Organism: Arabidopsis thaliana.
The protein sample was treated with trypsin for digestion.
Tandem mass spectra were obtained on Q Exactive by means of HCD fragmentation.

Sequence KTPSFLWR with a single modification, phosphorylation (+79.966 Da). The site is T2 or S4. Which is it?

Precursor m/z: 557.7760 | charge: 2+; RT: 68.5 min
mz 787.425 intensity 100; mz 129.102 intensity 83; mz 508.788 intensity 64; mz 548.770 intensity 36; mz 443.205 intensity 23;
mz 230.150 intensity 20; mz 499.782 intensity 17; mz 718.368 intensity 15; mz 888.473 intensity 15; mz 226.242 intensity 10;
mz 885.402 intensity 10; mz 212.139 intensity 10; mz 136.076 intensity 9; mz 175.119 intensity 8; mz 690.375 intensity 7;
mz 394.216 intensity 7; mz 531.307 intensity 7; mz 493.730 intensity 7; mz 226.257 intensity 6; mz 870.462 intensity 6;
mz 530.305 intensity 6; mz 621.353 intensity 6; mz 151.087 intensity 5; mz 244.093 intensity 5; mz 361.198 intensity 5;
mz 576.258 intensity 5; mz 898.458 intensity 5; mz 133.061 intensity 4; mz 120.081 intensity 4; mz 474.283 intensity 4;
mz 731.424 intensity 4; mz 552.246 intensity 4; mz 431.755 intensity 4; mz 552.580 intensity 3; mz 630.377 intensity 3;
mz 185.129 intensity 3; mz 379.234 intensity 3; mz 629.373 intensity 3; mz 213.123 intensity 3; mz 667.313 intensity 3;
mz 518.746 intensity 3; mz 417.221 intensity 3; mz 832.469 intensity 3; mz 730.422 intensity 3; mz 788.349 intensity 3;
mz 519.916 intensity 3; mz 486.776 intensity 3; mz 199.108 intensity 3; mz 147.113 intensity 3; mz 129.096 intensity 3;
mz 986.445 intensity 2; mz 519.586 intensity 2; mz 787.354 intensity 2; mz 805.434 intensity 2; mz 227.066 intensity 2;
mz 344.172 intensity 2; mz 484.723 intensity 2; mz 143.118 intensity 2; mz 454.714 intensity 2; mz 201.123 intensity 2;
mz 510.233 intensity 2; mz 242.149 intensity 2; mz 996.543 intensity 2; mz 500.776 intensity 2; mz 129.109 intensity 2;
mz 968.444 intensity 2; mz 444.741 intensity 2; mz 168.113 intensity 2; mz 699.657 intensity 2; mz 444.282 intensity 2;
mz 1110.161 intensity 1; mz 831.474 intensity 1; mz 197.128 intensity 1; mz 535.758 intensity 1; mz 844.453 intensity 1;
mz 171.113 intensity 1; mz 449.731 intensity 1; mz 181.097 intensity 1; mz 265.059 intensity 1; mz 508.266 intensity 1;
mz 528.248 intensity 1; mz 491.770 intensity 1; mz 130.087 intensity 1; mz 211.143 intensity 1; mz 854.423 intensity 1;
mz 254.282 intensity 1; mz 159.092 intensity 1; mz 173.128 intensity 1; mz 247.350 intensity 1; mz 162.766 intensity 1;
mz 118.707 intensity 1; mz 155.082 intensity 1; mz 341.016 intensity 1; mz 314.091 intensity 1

Site assignment: S4 (KTPS[+79.9663]FLWR). A modification at S4 accounts for b2 at 230.150, y6^2+ at 443.205 and y6 at 885.402, whereas one at T2 does not.

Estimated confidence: 0.99
Peak labels:
imm F 120.081
imm W 159.092
internal-TP-28 171.113
y1 175.119
internal-TP-18 181.097
internal-TP 199.108
b2-18 212.139
b2-17 213.123
b2 230.150
internal-PS[+79.9663] 265.059
y2-17 344.172
y2 361.198
y6-98^2+ 394.216
y6^2+ 443.205
y7-98^2+ 444.741
y3 474.283
y7-18^2+ 484.723
y7^2+ 493.730
p-98^2+ 508.788
p-18^2+ 548.770
y4 621.353
y5-98 690.375
y6-98 787.425
y5 788.349
y6 885.402
y7-98 888.473
y7-18 968.444
y7 986.445
Likely interfering peptide: DQSTLQYTTVINQR, charge 3, m/z 556.28; its peaks: b2 244.093, y3 417.221, y4 530.305, y5 629.373, y6 730.422, y7 831.474